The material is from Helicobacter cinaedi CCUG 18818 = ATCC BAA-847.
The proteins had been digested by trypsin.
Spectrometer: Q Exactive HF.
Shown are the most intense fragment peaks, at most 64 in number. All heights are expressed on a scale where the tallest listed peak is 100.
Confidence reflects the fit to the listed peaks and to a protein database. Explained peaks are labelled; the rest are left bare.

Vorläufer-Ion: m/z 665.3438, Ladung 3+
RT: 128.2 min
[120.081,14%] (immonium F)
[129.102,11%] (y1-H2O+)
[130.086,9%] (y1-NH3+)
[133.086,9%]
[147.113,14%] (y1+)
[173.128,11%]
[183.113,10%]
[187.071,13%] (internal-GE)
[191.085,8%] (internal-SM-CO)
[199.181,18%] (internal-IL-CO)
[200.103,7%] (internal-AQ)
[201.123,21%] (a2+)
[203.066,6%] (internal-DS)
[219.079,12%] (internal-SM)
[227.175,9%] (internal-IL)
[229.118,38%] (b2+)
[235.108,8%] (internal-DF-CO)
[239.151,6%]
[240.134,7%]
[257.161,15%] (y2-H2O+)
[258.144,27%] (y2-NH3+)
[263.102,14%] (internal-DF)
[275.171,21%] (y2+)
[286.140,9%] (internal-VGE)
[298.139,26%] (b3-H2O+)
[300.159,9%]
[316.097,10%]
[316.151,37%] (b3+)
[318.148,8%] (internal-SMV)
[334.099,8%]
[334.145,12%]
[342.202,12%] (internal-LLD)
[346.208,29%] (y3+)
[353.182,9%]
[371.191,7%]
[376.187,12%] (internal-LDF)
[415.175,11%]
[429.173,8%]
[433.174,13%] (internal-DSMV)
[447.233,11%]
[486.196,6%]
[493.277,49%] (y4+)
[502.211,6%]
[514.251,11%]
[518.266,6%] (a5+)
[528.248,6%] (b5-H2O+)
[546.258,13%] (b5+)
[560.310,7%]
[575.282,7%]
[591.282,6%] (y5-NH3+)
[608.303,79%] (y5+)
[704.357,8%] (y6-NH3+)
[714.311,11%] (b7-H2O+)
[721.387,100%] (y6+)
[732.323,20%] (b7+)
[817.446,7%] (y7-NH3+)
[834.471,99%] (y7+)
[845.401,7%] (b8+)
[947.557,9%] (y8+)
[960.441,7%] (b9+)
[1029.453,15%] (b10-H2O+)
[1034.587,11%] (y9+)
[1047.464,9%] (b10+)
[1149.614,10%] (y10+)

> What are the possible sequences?
1. LDSMVGELDSILLDFAQK (firm)

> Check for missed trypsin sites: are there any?
Zero.

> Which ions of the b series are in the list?
b2, b3, b5, b7, b8, b9 and b10.